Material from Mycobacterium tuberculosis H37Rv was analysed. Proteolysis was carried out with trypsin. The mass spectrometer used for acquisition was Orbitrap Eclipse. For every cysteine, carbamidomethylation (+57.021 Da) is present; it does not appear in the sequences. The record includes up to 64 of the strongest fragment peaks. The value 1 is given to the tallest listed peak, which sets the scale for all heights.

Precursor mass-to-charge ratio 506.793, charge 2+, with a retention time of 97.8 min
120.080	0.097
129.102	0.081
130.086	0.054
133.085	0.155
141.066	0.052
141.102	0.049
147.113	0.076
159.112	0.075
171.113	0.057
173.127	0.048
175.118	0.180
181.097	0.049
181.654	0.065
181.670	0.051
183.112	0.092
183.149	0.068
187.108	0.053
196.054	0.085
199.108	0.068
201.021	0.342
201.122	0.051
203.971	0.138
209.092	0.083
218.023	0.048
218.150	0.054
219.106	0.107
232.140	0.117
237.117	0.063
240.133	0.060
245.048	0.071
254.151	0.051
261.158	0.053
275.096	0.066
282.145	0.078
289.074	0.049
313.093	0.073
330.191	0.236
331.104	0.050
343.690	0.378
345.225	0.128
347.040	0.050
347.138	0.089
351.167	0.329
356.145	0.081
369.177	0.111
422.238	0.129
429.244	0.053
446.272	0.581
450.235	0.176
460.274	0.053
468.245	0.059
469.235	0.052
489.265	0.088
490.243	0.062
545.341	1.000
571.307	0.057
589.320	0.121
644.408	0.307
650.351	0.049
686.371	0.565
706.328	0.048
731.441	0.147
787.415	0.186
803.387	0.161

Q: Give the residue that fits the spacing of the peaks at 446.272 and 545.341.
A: Taking the difference yields 99.069, in agreement with valine (V), residue mass 99.068.

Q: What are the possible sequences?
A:
* [Gln->pyro-Glu]-QVASVVTLGR, confident, 99%

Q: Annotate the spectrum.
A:
internal-SV-CO 159.11
internal-VA 171.11
internal-VT-CO 173.13
y1 175.12
a2 183.11
internal-SV 187.11
internal-VT 201.12
y2 232.14
a3 254.15
b3 282.15
y3 345.23
b4-H2O 351.17
b4 369.18
y4-NH3 429.24
y4 446.27
b5-H2O 450.24
b5 468.25
y5 545.34
y6 644.41
b7-H2O 650.35
y7 731.44
Further peaks fit a co-eluting peptide: EPTPEELAK, 2+, precursor 507.26. Ions: y1 147.11, y2 218.15, y4 460.27, y5 589.32, y6 686.37, y7 787.42